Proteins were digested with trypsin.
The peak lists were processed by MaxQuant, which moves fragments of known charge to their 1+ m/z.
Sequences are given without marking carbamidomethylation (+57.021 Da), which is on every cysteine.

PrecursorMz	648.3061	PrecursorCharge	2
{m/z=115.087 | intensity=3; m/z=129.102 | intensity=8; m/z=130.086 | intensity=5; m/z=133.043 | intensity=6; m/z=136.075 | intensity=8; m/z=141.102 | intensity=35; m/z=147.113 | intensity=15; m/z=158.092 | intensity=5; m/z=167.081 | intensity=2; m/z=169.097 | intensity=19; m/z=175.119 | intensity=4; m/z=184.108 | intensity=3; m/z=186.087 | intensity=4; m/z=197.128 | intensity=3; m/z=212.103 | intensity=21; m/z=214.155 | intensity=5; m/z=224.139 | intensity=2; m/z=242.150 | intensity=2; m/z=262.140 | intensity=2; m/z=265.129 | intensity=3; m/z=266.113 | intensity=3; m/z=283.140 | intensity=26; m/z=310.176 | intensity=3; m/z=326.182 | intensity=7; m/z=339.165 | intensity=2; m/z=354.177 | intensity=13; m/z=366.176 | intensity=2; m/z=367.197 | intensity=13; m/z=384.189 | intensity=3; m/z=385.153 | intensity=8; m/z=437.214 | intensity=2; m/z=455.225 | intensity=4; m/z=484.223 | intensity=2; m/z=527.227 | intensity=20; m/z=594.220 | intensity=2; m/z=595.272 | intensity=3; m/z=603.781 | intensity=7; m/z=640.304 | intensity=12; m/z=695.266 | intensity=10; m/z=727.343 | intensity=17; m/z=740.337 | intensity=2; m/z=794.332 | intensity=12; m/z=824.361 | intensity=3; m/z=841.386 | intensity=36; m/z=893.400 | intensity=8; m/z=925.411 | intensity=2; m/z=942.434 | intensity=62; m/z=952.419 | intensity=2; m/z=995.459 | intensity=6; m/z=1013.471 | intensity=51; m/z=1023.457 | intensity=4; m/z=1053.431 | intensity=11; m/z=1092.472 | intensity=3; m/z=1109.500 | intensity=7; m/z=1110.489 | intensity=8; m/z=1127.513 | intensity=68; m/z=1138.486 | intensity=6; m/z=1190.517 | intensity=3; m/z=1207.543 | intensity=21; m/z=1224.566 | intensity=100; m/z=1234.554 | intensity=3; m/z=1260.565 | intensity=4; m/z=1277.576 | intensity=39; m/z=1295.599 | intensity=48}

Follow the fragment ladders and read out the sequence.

Precursor: m/z 648.3061; charge: 2+; neutral mass: 1294.598 Da.

In the y series, reading runs from the C-terminus and begins at water plus a proton (19.018):
y1 147.113: +128.095 = K
y2 310.176: +163.063 = Y
y3 367.197: +57.021 = G
y4 527.227: +160.030 = C(+57.02)
y6 727.343: +200.116 = a mass that would fit L/I + S, or T + V
y7 841.386: +114.043 = N
y8 942.434: +101.048 = T
y9 1013.471: +71.037 = A
y10 1127.513: +114.042 = N
y11 1224.566: +97.053 = P
Intact peptide (MH+) less the final y ion: 71.04 = A

With a proton (1.007) as the starting point, the b ladder from the N-terminus reads:
b2 169.097: +168.090 = a mass that would fit A + P
b3 283.140: +114.043 = N
b4 354.177: +71.037 = A
b5 455.225: +101.048 = T

What the steps support is APNATN<gap 200.116>CGYK; they leave the rest open.

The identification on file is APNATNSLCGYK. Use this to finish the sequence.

- SL: calculated 200.116, observed 200.116
Calculated mass 1294.598 Da; observed 1294.598 Da.

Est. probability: 99%
Peak labels: 147.113: y1, 310.176: y2, 367.197: y3, 527.227: y4, 727.343: y6, 841.386: y7, 942.434: y8, 1013.471: y9, 1127.513: y10, 1224.566: y11, 169.097: b2, 283.140: b3, 354.177: b4, 455.225: b5, 129.102: y1-H2O, 130.086: y1-NH3, 824.361: y7-NH3, 925.411: y8-NH3, 995.459: y9-H2O, 1109.500: y10-H2O, 1110.489: y10-NH3, 1207.543: y11-NH3, 603.781: y11-H2O^2, 265.129: b3-H2O, 266.113: b3-NH3, 437.214: b5-H2O, 141.102: a2, 326.182: a4, 1295.599: precursor, 158.092: int. NA-CO, 184.108: int. PN-CO, 186.087: int. NA, 212.103: int. PN, 384.189: int. PNAT, 133.043: imm C(cam), 136.075: imm Y